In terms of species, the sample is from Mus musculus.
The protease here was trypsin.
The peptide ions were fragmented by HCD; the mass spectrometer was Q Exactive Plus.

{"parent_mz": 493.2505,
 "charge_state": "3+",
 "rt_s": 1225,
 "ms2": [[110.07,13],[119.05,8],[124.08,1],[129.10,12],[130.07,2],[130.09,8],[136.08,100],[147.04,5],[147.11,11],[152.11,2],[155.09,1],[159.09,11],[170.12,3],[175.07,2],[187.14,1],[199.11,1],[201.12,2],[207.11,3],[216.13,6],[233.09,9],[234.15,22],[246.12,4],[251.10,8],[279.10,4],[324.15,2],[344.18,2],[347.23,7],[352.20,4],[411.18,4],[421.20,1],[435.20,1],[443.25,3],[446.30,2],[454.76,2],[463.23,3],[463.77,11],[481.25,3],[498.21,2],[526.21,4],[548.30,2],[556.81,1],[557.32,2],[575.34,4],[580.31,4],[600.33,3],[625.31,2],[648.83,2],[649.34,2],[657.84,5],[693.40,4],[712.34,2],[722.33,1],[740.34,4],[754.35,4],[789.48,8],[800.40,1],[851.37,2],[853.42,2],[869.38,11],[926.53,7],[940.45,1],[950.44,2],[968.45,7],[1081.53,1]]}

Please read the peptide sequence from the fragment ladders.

Precursor m/z 493.2505, charge 3+, neutral mass 1476.730 Da.

y ladder from the C-terminus, baseline water + proton = 19.018:
y1 147.11: +128.09 = K
y2 234.15: +87.04 = S
y3 347.23: +113.08 = L/I
y4 446.30: +99.07 = V
y5 575.34: +129.04 = E
y 789.48: +214.14 = a gap that may be L/I + T (this step gives no order)
y 926.53: +137.05 = H
Remainder from the last y ion to MH+: 551.21 = an open gap

Combined: (551.21 Da)H(214.14 Da)EVLSK. These steps give only the mass of each gap. L stands for leucine or isoleucine, which have the same mass.

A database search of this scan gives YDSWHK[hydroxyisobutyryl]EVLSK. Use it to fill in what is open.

- YDSW: calculated 551.202, observed 551.21
- K[hydroxyisobutyryl]: calculated 214.132, observed 214.14
The peptide's calculated mass is 1476.725 Da.

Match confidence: probable, 90%
Assignments:
136.08 → Y immonium
234.15 → y2+
110.07 → H immonium
129.10 → y1-H2O+
463.77 → y7++
159.09 → W immonium
147.11 → y1+
789.48 → y6+
251.10 → a2+
130.09 → y1-NH3+
347.23 → y3+
926.53 → y7+
216.13 → y2-H2O+
657.84 → y10++
352.20 → int HK[hydroxyisobutyryl]
575.34 → y5+
279.10 → b2+
580.31 → int HK[hydroxyisobutyryl]EV
526.21 → int DSWH
411.18 → int SWH
443.25 → int K[hydroxyisobutyryl]EV
600.33 → y9++
481.25 → int HK[hydroxyisobutyryl]E
463.23 → int HK[hydroxyisobutyryl]E-H2O
446.30 → y4+
344.18 → int K[hydroxyisobutyryl]E
548.30 → y8-NH3++
201.12 → int LS
649.34 → y10-H2O++ isotope
454.76 → y7-H2O++
625.31 → int SWHK[hydroxyisobutyryl]
324.15 → int WH
648.83 → y10-H2O++
556.81 → y8++